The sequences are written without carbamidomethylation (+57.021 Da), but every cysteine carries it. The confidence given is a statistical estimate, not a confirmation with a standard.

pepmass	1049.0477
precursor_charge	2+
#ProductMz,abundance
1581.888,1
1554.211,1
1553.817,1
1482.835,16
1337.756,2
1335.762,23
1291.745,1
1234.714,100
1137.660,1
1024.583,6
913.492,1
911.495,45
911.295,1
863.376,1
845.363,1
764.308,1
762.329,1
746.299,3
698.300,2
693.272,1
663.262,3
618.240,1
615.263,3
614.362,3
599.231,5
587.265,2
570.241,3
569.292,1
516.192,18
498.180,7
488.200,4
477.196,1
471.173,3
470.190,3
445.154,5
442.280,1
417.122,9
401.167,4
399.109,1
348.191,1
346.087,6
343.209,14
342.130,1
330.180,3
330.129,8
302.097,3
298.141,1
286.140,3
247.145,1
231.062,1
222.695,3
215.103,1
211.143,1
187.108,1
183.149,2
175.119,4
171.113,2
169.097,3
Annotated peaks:
  169.097 int. PA
  171.113 b_2
  175.119 y_1
  183.149 int. PI-CO
  187.108 int. DV-CO
  211.143 int. PI
  215.103 int. DV
  231.062 int. DD
  247.145 int. VF
  286.140 b_3
  298.141 int. PAE
  302.097 int. ADD
  330.129 int. DDV
  330.180 int. VFT-H2O
  343.209 y_3
  346.087 int. DDD
  348.191 int. VFT
  401.167 b_4
  417.122 int. ADDD
  442.280 y_4
  445.154 int. DDDV
  477.196 int. DDVF
  488.200 a_5
  498.180 b_5-H2O
  516.192 b_5
  569.292 int. PAETAV
  587.265 a_6
  614.362 y_6
  615.263 b_6
  762.329 b_7
  845.363 b_8-H2O
  863.376 b_8
  911.495 y_9
  1024.583 y_10
  1137.660 y_11
  1234.714 y_12
  1335.762 y_13
  1482.835 y_14
  1581.888 y_15
Sequences that fit:
* VADDDVFTPIIPAETAVPAR	99%
Molecular formula: C94H149N23O31
Monoisotopic mass: 2096.0790 Da
Intensity explained: 89%
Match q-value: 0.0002
Taxon: Verticillium dahliae
Measured neutral mass: 2096.081 Da
Order taken from the database: V1-A2, P12-E14, T15-A16, P18-A19

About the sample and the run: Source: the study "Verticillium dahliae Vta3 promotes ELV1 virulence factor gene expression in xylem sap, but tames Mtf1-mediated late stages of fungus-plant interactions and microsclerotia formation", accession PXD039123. Source organism: Verticillium dahliae JR2. Experimental condition: strain: JR2; material: mycelium; medium: potato dextrose medium; time: 5 days growth; extract: GFP-Trap pull-down eluate. The digestion used trypsin. Measured on Q Exactive HF. The software merged each recognised isotope cluster into one peak at charge 1.